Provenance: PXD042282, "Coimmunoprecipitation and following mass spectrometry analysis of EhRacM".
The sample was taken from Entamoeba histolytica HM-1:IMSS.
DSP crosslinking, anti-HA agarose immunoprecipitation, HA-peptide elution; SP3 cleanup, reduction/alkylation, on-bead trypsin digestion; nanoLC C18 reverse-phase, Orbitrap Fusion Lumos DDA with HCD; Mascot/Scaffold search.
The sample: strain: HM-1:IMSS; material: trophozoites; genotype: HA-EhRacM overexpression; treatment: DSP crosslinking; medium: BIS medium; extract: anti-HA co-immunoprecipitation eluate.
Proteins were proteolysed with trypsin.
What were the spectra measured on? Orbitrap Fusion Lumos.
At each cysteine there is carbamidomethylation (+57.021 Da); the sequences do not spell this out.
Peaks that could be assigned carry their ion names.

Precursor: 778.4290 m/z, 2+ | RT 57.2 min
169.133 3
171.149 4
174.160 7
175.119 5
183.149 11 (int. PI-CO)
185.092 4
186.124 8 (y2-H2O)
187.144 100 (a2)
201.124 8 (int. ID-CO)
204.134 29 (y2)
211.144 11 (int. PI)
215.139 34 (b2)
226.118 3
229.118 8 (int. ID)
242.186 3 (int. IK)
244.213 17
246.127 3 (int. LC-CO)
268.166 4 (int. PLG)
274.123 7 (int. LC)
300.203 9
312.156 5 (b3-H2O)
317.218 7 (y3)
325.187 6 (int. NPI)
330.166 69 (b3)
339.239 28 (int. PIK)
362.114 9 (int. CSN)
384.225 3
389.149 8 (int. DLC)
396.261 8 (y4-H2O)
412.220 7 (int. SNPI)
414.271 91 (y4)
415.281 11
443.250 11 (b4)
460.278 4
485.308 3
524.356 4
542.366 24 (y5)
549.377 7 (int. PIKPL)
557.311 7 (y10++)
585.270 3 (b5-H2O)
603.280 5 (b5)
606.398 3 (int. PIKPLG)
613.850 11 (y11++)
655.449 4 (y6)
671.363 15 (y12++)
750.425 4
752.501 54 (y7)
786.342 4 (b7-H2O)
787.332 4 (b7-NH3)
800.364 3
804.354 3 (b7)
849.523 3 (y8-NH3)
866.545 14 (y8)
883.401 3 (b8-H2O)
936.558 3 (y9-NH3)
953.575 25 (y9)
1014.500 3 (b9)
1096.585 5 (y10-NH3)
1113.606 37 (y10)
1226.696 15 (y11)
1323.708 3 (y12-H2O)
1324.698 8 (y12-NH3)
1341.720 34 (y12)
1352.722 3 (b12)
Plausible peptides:
* TIDLCSNPIKPLGK	near certain
Modifications: only the fixed ones | Calculated monoisotopic mass: 1554.8440 Da | Precursor mass error: -0.3 ppm | Share of listed intensity explained: 90% | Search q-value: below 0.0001 | Neutral mass: 1554.843 Da | Residues whose order the peaks leave open: T1-I2, G13-K14